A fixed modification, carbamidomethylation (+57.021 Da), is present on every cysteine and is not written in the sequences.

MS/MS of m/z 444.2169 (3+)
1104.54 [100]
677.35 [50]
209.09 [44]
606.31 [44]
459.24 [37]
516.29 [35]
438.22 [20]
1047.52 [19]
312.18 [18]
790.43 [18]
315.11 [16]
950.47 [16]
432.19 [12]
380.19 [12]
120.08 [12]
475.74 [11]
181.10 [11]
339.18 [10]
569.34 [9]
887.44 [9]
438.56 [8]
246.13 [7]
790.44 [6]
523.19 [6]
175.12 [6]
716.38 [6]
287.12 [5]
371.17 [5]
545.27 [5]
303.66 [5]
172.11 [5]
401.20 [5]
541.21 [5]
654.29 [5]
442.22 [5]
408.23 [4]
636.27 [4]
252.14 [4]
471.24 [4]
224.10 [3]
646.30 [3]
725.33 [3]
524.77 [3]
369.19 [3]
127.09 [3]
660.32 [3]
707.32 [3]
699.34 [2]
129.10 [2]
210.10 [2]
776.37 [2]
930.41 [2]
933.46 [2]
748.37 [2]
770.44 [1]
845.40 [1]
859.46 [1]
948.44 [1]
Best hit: EPGPCLAFFHR
Probability correct: 0.99
Precursor mass error: +0.0 ppm | Matched intensity: 72% | Precursor neutral mass: 1329.629 Da | Residues whose order the peaks leave open: none
Fragment annotation: 1104.54 [y9], 677.35 [y5], 209.09 [b2-H2O], 606.31 [y4], 459.24 [y3], 438.22 [p-H2O 3+], 1047.52 [y8], 312.18 [y2], 790.43 [y6], 315.11 [int GPC], 950.47 [y7], 120.08 [Imm-F], 475.74 [y7 2+], 339.18 [y5 2+], 523.19 [b5-H2O], 175.12 [y1], 371.17 [int PCL], 303.66 [y4 2+], 401.20 [y10 3+], 541.21 [b5], 654.29 [b6], 442.22 [y3-NH3], 636.27 [b6-H2O], 725.33 [b7], 660.32 [y5-NH3], 707.32 [b7-H2O]

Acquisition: This one is from Sus scrofa domesticus. Sample details: material: spermatozoa. Enzymatic digestion was performed using trypsin. Note that the instrument was TripleTOF 5600.